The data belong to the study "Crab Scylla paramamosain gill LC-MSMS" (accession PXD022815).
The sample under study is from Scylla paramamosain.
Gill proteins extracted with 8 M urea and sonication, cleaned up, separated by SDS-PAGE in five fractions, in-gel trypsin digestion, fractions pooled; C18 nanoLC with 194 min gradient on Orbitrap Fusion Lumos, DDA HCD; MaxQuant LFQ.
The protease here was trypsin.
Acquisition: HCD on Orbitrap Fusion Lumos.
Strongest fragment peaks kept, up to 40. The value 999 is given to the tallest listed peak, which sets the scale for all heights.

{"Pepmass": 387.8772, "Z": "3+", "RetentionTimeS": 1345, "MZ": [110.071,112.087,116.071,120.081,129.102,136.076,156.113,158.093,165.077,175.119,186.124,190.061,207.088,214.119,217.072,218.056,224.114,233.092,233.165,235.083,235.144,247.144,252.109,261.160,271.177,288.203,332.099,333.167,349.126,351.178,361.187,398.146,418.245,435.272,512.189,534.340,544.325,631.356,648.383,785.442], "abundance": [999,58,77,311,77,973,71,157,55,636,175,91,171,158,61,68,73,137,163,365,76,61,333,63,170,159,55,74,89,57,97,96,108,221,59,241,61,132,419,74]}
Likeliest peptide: VYNHNVFLR (uncertain); else VYNHNVFIR (uncertain)
Peak annotations (first sequence): 110.07: immonium H; 136.08: immonium Y; 175.12: y(1); 648.38: y(5); 252.11: int(NH); 120.08: immonium F; 534.34: y(4); 435.27: y(3); 186.12: int(NV-CO); 271.18: y(2)-NH3; 233.17: int(FL-CO); 288.20: y(2); 214.12: int(NV); 158.09: y(1)-NH3; 631.36: y(5)-NH3; 418.25: y(3)-NH3; 361.19: int(NVF); 235.14: a(2); 785.44: y(6); 224.11: int(NH-CO); 261.16: int(FL); 247.14: int(VF); 112.09: immonium R-NH3; 351.18: int(HNV)